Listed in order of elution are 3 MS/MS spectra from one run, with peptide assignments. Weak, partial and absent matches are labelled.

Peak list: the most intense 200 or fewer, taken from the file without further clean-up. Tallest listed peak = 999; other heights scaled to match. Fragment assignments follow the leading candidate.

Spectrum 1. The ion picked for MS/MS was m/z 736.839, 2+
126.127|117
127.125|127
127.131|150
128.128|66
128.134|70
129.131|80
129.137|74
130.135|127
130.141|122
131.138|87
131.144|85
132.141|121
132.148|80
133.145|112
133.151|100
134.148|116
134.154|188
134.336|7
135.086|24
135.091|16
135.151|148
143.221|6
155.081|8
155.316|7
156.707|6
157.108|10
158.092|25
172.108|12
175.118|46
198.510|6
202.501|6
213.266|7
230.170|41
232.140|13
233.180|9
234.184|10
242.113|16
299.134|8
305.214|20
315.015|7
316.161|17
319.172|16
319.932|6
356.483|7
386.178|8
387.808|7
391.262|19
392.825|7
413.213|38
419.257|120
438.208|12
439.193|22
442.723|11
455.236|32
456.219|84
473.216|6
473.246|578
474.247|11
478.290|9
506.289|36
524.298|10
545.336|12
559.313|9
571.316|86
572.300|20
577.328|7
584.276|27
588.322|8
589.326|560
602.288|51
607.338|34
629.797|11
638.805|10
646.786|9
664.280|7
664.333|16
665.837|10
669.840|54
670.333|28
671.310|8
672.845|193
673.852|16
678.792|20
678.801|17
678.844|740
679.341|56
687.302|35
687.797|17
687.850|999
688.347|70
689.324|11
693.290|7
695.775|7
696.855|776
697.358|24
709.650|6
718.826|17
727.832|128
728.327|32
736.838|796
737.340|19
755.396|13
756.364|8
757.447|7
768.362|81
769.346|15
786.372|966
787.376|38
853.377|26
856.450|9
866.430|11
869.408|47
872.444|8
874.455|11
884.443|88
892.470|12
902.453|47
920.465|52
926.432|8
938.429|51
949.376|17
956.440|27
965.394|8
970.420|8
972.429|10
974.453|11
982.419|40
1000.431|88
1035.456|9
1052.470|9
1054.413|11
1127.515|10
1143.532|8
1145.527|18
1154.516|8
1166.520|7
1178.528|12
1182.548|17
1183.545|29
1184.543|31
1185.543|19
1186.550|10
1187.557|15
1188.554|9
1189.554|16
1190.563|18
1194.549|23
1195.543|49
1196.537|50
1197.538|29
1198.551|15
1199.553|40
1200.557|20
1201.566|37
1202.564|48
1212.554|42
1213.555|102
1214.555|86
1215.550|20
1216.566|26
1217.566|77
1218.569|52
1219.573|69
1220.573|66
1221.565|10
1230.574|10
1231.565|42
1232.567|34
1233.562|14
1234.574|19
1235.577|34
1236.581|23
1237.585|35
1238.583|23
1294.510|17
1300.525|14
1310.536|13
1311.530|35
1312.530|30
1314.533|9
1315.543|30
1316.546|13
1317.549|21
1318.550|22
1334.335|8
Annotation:
reporter ion: 126.13
reporter ion: 127.13
reporter ion: 127.13
reporter ion: 128.13
reporter ion: 128.13
reporter ion: 129.13
reporter ion: 129.14
reporter ion: 130.14
reporter ion: 130.14
reporter ion: 131.14
reporter ion: 131.14
reporter ion: 132.14
reporter ion: 132.15
reporter ion: 133.15
reporter ion: 133.15
reporter ion: 134.15
reporter ion: 134.15
reporter ion: 135.15
int PG: 155.08
y1-H2O: 157.11
y1-NH3: 158.09
y1: 175.12
y2: 232.14
int PGS: 242.11
int PGSG: 299.13
intact tag: 305.21
y3: 319.17
a1: 391.26
b1: 419.26
y5-H2O: 455.24
y5-NH3: 456.22
y5: 473.25
y5 13C: 474.25
a2: 478.29
b2: 506.29
y6-H2O: 584.28
b3-H3PO4: 589.33
y6: 602.29
y7-H2O: 671.31
b3: 687.30
p-H3PO4^2: 687.85
p-H3PO4^2 13C: 688.35
y7: 689.32
p-H2O^2: 727.83
p-H2O^2 13C: 728.33
p^2: 736.84
p^2 13C: 737.34
y8-H2O: 768.36
y8-NH3: 769.35
y8: 786.37
y8 13C: 787.38
b5-H2O: 853.38
y9-H3PO4: 869.41
b6-H3PO4: 902.45
y9-H2O: 949.38
y10-H3PO4: 956.44
a6: 972.43
b6-H2O: 982.42
b6: 1000.43
y10: 1054.41
Top hit: (+304.21)-NST(+79.97)PSEPGSGR (confident, 99%)

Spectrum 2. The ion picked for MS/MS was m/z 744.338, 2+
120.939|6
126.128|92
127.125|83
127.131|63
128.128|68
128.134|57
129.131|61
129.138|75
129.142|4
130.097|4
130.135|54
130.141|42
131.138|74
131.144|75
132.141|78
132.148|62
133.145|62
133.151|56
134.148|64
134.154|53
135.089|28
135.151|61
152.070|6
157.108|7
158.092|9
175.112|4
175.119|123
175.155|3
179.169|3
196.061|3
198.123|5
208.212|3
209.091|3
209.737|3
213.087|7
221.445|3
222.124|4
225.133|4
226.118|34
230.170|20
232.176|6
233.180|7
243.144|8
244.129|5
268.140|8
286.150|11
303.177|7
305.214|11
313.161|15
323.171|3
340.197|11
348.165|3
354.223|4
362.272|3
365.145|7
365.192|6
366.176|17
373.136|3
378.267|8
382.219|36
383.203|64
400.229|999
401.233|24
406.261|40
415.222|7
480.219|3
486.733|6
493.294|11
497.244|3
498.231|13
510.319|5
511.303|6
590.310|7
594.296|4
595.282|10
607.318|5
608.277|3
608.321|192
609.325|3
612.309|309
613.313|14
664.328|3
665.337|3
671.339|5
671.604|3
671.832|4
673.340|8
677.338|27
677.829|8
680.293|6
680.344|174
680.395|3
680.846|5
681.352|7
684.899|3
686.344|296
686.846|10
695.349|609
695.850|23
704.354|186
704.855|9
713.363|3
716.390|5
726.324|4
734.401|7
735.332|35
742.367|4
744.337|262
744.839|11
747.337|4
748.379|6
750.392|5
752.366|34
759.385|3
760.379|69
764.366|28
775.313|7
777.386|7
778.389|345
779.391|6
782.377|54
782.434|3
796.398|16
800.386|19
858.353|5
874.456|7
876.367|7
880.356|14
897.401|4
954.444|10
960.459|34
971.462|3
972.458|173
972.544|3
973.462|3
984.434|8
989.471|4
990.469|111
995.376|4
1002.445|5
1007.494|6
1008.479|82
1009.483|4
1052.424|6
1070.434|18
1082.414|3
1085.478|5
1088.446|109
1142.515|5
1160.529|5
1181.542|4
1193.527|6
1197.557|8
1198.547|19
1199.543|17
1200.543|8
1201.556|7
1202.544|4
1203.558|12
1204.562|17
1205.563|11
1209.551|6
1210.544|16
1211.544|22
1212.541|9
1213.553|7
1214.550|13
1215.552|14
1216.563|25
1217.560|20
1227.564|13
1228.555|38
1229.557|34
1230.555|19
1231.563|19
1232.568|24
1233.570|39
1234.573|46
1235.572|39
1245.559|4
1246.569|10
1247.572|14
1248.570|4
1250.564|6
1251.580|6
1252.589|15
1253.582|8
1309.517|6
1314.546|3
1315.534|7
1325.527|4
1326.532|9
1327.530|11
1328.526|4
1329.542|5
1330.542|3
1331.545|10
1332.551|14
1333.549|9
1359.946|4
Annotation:
reporter ion: 126.13
reporter ion: 127.13
reporter ion: 127.13
reporter ion: 128.13
reporter ion: 128.13
reporter ion: 129.13
reporter ion: 129.14
reporter ion: 129.14
reporter ion: 130.14
reporter ion: 130.14
reporter ion: 131.14
reporter ion: 131.14
reporter ion: 132.14
reporter ion: 132.15
reporter ion: 133.15
reporter ion: 133.15
reporter ion: 134.15
reporter ion: 134.15
reporter ion: 135.15
y1-H2O: 157.11
y1-NH3: 158.09
y1: 175.12
int PQ-CO: 198.12
int PD: 213.09
int PQ: 226.12
y2-NH3: 286.15
y2: 303.18
intact tag: 305.21
a1: 378.27
y3-H2O: 382.22
y3-NH3: 383.20
y3: 400.23
y3 13C: 401.23
b1: 406.26
b2: 493.29
y4-H2O: 497.24
y4-NH3: 498.23
b3-H2O: 590.31
y5-H2O: 594.30
y5-NH3: 595.28
b3: 608.32
b3 13C: 609.33
y5: 612.31
y5 13C: 613.31
b4-H2O: 677.34
b4: 695.35
p-H2O^2: 735.33
p^2: 744.34
p^2 13C: 744.84
y6-H2O: 775.31
b5-H3PO4: 778.39
b5-H3PO4 13C: 779.39
y7-H3PO4: 782.38
b5-H2O: 858.35
b5: 876.37
y7: 880.36
y8-H3PO4: 897.40
y9-H3PO4: 984.43
b7-H3PO4: 990.47
y8: 995.38
b7-H2O: 1070.43
y9: 1082.41
b7: 1088.45
Top hit: (+304.21)-TSDST(+79.97)PDPQR (fairly confident, 85%); or (+304.21)-TSDS(+79.97)TPDPQR (doubtful, 15%)
Too few site-determining ions to place the modification firmly.

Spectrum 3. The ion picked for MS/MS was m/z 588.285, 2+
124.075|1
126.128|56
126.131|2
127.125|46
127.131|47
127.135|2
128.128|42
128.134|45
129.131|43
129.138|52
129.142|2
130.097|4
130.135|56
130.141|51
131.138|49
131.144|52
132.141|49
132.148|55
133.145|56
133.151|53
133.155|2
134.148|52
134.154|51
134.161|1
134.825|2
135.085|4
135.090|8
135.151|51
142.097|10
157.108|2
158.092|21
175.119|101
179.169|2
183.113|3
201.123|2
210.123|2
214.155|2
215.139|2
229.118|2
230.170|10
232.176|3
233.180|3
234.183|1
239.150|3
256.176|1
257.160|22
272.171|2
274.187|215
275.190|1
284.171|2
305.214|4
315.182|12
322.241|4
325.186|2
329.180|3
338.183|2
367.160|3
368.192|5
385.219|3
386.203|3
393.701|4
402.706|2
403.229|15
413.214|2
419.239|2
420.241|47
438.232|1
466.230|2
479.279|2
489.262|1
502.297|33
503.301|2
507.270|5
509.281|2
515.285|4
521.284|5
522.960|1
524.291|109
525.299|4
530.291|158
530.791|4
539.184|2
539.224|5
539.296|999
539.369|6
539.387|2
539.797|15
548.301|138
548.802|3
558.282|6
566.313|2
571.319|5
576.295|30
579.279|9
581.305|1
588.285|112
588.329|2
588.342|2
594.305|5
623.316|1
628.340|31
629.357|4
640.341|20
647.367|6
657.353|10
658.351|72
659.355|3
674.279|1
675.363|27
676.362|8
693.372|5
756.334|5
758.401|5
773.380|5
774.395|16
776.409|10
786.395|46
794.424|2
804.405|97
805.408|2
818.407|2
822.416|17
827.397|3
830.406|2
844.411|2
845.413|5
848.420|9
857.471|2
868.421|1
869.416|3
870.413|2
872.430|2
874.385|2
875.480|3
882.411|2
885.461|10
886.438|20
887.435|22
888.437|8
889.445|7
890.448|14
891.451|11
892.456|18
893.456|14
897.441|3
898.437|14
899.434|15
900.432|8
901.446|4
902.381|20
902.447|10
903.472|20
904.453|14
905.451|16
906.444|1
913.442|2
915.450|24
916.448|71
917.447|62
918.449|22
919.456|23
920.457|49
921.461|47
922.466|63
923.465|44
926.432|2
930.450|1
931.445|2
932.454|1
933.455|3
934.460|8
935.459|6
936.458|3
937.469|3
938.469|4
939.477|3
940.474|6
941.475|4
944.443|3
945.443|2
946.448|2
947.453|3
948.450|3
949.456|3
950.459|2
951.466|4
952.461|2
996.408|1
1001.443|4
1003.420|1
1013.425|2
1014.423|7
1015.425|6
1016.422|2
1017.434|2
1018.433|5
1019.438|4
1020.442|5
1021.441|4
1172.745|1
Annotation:
reporter ion: 126.13
reporter ion: 126.13
reporter ion: 127.13
reporter ion: 127.13
reporter ion: 127.14
reporter ion: 128.13
reporter ion: 128.13
reporter ion: 129.13
reporter ion: 129.14
reporter ion: 129.14
reporter ion: 130.14
reporter ion: 130.14
reporter ion: 131.14
reporter ion: 131.14
reporter ion: 132.14
reporter ion: 132.15
reporter ion: 133.15
reporter ion: 133.15
reporter ion: 133.16
reporter ion: 134.15
reporter ion: 134.15
reporter ion: 134.16
reporter ion: 135.15
y1-H2O: 157.11
y1-NH3: 158.09
y1: 175.12
int VE-CO: 201.12
int VE: 229.12
y2-H2O: 256.18
y2-NH3: 257.16
y2: 274.19
y2 13C: 275.19
intact tag: 305.21
y3-H2O: 385.22
y3-NH3: 386.20
y3: 403.23
b1: 420.24
a2: 479.28
b2-H2O: 489.26
y4: 502.30
y4 13C: 503.30
b2: 507.27
p-H3PO4^2: 539.30
p-H3PO4^2 13C: 539.80
y5-H3PO4: 571.32
b3-H3PO4: 576.30
p-H2O^2: 579.28
p^2: 588.29
y6-H3PO4: 658.35
y6-H3PO4 13C: 659.36
b4-H3PO4: 675.36
b4-H3PO4 13C: 676.36
y6: 756.33
b5-H3PO4: 804.41
b5-H3PO4 13C: 805.41
a5: 874.39
b5: 902.38
b6-H3PO4: 903.47
b6: 1001.44
Top hit: (+304.21)-DSS(+79.97)VEVR (tentative, 55%); or (+304.21)-DS(+79.97)SVEVR (tentative, 45%)
Too few site-determining ions to place the modification firmly.

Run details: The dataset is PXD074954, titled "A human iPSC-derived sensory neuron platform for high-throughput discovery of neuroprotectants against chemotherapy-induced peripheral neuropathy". organism=Homo sapiens. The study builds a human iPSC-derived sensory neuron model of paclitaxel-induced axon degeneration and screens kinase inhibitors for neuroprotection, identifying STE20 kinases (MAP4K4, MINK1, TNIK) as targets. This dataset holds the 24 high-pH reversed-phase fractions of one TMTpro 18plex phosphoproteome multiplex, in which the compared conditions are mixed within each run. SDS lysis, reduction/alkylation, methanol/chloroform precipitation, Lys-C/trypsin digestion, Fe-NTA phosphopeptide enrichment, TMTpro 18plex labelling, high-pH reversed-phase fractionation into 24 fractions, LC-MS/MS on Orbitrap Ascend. Sample conditions: run type: fraction series; extract: Fe-NTA phosphopeptide enrichment; fraction: 18. Digestion: trypsin. Fragmentation: HCD; instrument: Orbitrap Ascend.